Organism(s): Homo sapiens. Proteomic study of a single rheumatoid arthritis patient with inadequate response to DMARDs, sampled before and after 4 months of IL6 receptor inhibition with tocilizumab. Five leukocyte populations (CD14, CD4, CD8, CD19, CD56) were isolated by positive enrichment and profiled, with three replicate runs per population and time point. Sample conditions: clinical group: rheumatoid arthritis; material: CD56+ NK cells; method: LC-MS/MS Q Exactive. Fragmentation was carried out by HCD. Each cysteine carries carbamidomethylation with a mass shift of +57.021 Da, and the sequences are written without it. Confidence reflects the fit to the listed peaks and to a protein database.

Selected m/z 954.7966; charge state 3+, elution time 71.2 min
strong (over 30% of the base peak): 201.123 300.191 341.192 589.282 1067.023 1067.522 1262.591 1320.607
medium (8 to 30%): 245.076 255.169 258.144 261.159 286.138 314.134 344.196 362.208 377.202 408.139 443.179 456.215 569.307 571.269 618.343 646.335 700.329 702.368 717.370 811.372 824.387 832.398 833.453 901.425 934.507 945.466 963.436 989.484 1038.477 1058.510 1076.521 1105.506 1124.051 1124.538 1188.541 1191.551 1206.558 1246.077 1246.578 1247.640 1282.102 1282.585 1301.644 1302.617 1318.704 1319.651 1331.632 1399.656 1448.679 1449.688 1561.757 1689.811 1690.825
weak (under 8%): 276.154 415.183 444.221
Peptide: SLVADENPFAQGALKSEDCFILDHGK picked at isotope +1 (leaning, 65%) / SLVADENPFAQ[Deamidated]GALKSEDCFILDHGK (doubtful, 15%) / SLVADEN[Deamidated]PFAQGALKSEDCFILDHGK (doubtful, 10%)
Protein match: Gelsolin (GSN, P06396) | Protein positions: 313-338 | Taxon: Homo sapiens | Measured neutral mass: 2861.368 Da (M+1 peak)
Matched peaks (first sequence):
201.12 → b2
286.14 → int VAD
300.19 → b3
341.19 → y3
415.18 → int VADE
444.22 → int PFAQ
456.22 → y4
569.31 → y5
989.48 → y8
1058.51 → y19-NH3++
1067.02 → y19++
1067.52 → y19++ isotope
1124.05 → y20++
1246.08 → y22++
1246.58 → y22++ isotope
1448.68 → y12
1449.69 → y12 isotope
1561.76 → y13
1689.81 → y15
1690.83 → y15 isotope